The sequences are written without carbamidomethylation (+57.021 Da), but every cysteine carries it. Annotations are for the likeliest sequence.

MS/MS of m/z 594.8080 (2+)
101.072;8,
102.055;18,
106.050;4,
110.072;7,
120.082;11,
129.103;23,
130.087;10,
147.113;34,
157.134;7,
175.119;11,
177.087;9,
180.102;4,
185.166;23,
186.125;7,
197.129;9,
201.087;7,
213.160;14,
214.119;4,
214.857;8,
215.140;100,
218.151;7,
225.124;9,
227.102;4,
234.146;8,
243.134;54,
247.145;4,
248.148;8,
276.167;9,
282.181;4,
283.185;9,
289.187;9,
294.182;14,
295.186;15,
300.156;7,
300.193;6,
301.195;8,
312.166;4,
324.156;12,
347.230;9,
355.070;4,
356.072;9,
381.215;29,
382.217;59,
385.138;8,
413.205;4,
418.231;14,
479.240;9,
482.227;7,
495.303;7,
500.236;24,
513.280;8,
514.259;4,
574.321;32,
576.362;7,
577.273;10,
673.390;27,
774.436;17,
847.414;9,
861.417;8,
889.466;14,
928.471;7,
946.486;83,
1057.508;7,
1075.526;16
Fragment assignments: 147.113 = y1+ | 218.151 = y2+ | 289.187 = y3+ | 418.231 = y4+ | 574.321 = y6+ | 673.390 = y7+ | 774.436 = y8+ | 889.466 = y9+ | 946.486 = y10+ | 1075.526 = y11+ | 243.134 = b2+ | 300.156 = b3+ | 129.103 = y1-H2O+ | 130.087 = y1-NH3+ | 928.471 = y10-H2O+ | 225.124 = b2-H2O+ | 215.140 = a2+ | 201.087 = EA internal | 102.055 = E immonium
Rank 1: LEGN[+0.9840]TVGVEAAK
Certainty: near certain
Precursor mass error: -1.6 ppm
Intensity explained: 52%
Cleavages seen: 10 of 11
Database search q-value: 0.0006
Measured neutral mass: 1187.601 Da

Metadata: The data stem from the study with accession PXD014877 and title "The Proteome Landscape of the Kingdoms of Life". Enzymatic digestion was performed using trypsin. The fragmentation method was HCD, and the measurements were made on Q Exactive.